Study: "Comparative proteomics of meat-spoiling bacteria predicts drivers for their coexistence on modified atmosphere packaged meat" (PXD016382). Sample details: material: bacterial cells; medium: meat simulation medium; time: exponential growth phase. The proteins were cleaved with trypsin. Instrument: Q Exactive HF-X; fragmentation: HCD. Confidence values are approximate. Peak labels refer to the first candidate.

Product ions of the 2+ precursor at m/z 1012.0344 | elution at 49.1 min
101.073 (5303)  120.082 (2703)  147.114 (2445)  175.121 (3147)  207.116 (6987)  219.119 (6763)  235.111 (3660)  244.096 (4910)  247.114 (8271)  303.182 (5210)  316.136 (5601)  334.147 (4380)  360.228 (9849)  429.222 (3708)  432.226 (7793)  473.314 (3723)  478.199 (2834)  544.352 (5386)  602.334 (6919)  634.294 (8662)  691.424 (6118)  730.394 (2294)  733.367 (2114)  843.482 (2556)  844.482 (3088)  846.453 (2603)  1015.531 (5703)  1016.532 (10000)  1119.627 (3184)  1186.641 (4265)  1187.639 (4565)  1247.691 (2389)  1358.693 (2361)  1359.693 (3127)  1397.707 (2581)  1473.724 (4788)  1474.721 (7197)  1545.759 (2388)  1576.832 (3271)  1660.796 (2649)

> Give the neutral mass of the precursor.
2022.054 Da = 2 × (m/z − 1.00728).

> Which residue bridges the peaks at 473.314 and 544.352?
The difference is 71.038, which corresponds to alanine (A), residue mass 71.037.

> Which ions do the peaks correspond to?
y1 +K (147.114), y3 +NV (360.228), y4 +I (473.314), y5 +A (544.352), y6 +F (691.424), y10 (1119.627), y11 +Q (1247.691), y14 +SNQ (1576.832), b2 +M[Oxidation]V (247.114), b3 +S (334.147), b3-H2O (316.136), b4-H2O (429.222), a2 (219.119), imm(Q) (101.073), imm(F) (120.082)

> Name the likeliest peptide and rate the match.
M[Oxidation]VSISNQQNSQVFAINVK
Est. probability: 99%

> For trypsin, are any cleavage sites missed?
Count: 0.